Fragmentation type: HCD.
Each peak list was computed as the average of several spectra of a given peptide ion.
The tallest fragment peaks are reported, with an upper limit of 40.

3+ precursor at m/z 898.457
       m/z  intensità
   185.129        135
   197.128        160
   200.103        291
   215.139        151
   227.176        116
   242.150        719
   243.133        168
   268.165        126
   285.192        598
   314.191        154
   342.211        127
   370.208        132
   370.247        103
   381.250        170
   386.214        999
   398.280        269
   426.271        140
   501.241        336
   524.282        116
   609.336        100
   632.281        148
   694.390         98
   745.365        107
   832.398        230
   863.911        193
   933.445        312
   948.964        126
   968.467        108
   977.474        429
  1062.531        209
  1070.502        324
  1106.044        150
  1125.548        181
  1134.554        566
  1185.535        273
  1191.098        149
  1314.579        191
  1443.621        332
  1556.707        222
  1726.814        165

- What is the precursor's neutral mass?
  The value is 2692.349 Da, the product of (m/z − 1.00728) and 3.

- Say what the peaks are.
  int(AI) (185.13), int(GAA) (200.10), int(IE-CO) (215.14), int(LI) (227.18), b3 (242.15), int(IE) (243.13), y4 (386.21), a5 (398.28), b5 (426.27), y5 (501.24), b8-H2O (609.34), y6 (632.28), y7 (745.37), y8 (832.40), y16++ (863.91), y9 (933.45), y18++ (948.96), y19-H2O++ (968.47), y19++ (977.47), y21++ (1062.53), y10 (1070.50), y22++ (1106.04), y23-H2O++ (1125.55), y23++ (1134.55), y11 (1185.54), y24++ (1191.10), y12 (1314.58), y13 (1443.62), y14 (1556.71), y16 (1726.81)

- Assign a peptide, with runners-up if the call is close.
  IGAAIGSGIGGLGLIEEN[+0.9840]HTSLMN[+0.9840]GGPR (prob. 99%)

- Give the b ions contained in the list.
  b3 and b5.